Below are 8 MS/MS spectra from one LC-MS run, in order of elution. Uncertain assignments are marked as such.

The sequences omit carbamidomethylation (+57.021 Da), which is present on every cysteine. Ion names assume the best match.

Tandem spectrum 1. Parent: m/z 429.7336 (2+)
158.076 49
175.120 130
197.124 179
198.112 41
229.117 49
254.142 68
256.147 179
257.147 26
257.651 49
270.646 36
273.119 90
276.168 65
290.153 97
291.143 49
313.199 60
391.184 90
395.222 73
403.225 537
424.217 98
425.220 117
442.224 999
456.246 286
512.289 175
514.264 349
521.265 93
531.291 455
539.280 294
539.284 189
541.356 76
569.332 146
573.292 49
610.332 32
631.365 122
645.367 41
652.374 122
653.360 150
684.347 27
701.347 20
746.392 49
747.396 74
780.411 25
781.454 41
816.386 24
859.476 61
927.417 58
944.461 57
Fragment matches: none
Match: no peptide assigned

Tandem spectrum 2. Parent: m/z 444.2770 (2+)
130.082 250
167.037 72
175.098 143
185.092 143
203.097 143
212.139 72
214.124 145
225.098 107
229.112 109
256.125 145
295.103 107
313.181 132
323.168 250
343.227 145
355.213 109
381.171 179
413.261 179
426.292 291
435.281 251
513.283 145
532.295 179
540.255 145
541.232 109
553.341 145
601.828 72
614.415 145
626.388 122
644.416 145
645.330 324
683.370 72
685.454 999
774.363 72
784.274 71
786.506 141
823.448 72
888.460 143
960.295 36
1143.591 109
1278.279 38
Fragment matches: none
Match: no peptide assigned

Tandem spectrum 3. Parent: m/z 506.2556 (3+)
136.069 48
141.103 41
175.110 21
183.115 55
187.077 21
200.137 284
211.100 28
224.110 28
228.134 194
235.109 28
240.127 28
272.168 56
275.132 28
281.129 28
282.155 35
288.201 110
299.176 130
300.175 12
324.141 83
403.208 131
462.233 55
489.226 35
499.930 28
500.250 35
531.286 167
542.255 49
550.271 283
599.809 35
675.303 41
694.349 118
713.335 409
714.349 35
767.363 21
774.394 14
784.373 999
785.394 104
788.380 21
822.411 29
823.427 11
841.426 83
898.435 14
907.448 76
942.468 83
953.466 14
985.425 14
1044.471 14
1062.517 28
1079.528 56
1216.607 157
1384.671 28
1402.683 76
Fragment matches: y15++ at 694.349; b2+ +(+42.01)-SG at 187.077; b7+ at 713.335; b8+ +A at 784.373; b9+ +G at 841.426; b10+ +G at 898.435; b13++ +GGS at 550.271; b3-H2O+ at 282.155; b8-NH3+ at 767.363; b9-H2O+ at 823.427; a3+ at 272.168; p-H2O+++ at 500.250; b7+ iso1 at 714.349
Match: (+42.01)-SGLADRAAGGGGSRSR, probability 40%

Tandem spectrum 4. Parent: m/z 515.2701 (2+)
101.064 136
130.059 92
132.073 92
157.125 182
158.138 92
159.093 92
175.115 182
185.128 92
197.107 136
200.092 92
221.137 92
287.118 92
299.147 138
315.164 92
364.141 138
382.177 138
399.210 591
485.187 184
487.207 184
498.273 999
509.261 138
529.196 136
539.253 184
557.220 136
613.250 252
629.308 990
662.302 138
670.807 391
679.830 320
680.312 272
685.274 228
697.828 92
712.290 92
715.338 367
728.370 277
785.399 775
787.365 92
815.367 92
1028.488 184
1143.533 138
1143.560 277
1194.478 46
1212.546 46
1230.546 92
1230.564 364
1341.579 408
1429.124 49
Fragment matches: none
Match: unassigned

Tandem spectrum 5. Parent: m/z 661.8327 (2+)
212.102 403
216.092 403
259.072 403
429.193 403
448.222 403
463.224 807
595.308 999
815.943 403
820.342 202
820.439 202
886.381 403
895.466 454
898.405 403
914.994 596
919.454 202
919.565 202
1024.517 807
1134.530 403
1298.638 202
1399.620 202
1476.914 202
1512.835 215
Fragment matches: none
Match: no confident match

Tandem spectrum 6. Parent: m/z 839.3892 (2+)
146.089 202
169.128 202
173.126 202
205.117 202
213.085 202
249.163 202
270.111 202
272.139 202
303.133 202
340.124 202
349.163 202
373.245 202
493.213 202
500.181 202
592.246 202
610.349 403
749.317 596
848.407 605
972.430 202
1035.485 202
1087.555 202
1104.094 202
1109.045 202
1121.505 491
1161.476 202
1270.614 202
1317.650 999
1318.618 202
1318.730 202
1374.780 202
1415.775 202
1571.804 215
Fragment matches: y6+ at 749.317; y7+ +V at 848.407; y9+ +SW at 1121.505; y11+ +PV at 1317.650; b10+ at 1087.555; y2-H2O+ at 272.139; a2+ at 173.126
Match: SLCPVSWVSAWDDR, probability 85%
Monoisotopic mass: 1676.7617 Da

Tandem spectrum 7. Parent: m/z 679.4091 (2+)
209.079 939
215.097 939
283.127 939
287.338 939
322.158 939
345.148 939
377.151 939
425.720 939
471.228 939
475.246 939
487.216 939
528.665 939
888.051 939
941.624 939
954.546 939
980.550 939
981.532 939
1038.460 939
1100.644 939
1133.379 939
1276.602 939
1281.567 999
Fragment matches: none
Match: no peptide assigned

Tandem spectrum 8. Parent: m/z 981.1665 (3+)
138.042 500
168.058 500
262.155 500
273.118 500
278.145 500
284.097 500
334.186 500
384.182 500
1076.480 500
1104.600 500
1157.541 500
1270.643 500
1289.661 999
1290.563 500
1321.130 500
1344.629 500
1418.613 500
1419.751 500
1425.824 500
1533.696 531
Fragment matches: y2+ +SR at 262.155; y11+ at 1289.661; y21++ at 1157.541; y23++ +LL at 1270.643; y24++ +T at 1321.130; b20++ at 1104.600; b2-NH3+ at 284.097
Match: NWTLLSYPGAGHLIEPPYTPLCQASR, probability 60%

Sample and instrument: Protease for the digest: trypsin.